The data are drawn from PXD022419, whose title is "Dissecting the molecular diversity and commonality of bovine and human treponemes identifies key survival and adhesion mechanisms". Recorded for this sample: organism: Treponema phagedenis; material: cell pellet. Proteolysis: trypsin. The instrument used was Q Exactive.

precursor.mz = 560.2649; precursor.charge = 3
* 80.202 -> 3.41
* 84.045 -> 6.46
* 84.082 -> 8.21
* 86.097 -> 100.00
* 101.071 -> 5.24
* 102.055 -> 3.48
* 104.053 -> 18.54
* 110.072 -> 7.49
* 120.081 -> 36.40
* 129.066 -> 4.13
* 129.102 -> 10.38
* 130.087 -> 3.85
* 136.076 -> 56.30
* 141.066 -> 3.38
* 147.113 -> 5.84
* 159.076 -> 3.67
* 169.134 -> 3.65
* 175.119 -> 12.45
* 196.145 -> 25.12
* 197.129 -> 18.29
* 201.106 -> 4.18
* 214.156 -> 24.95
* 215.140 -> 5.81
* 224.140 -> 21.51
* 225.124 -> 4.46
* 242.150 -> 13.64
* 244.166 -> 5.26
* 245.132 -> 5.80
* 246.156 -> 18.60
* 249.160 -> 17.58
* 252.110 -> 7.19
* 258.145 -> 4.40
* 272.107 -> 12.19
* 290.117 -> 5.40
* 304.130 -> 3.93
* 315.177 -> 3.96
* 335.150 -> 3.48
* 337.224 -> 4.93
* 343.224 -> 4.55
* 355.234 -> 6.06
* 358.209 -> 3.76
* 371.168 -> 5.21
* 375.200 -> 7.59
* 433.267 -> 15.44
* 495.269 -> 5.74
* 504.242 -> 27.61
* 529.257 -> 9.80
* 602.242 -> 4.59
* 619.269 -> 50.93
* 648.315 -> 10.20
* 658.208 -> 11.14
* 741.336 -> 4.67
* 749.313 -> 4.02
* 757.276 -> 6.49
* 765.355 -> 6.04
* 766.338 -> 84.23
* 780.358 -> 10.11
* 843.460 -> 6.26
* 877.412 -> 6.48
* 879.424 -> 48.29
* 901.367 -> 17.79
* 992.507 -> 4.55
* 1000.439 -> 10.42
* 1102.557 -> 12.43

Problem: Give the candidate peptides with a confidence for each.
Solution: LYGTMLVC(cam)MDHNPK
Conf.: secure, 99%

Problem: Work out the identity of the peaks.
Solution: 84.082: imm. K-NH3 | 86.097: imm. L/I | 104.053: imm. M | 110.072: imm. H | 129.102: y1-H2O | 130.087: y1-NH3 | 136.076: imm. Y | 147.113: y1 | 244.166: y2 | 249.160: a2 | 272.107: internal GTM-H2O | 290.117: internal GTM | 358.209: y3 | 371.168: y6^2 | 495.269: y4 | 741.336: y6 | 901.367: y7 | 1000.439: y8

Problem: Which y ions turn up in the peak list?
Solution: y1, y2, y3, y4, y6, y7 and y8.

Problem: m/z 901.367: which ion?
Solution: The peak at m/z 901.367 belongs to y7, i.e. the last 7 residues (CMDHNPK), charge 1+.